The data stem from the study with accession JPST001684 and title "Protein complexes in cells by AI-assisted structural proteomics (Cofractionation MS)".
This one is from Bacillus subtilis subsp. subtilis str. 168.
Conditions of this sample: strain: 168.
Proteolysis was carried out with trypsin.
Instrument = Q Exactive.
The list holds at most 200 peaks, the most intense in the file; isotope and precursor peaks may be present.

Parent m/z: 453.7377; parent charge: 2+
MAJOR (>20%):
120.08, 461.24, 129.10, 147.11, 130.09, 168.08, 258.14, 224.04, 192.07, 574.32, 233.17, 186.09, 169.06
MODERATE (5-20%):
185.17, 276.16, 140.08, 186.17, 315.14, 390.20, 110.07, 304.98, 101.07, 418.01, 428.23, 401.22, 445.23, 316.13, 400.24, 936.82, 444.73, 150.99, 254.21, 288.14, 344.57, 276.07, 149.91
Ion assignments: 147.11 -> y1 +K; 276.16 -> y2 +E; 390.20 -> y3 +N; 461.24 -> y4 +A; 574.32 -> y5 +I; 186.09 -> b2 +QG; 129.10 -> y1-H2O; 130.09 -> y1-NH3; 258.14 -> y2-H2O; 168.08 -> b2-H2O; 169.06 -> b2-NH3; 315.14 -> b3-H2O; 316.13 -> b3-NH3; 428.23 -> b4-H2O; 101.07 -> a1; 444.73 -> precursor-H2O²⁺; 445.23 -> precursor-NH3²⁺; 120.08 -> immonium F
Interpretation: QGFIANEK, near certain
Mods: none
Calculated monoisotopic mass: 905.4607 Da
Bonds covered: 6 of 7
Protein match: Teichoic acids export ATP-binding protein TagH (tagH, P42954)
Residues: 341-348
Protein's organism: Bacillus subtilis
Stretches of unproven order: Q1-G2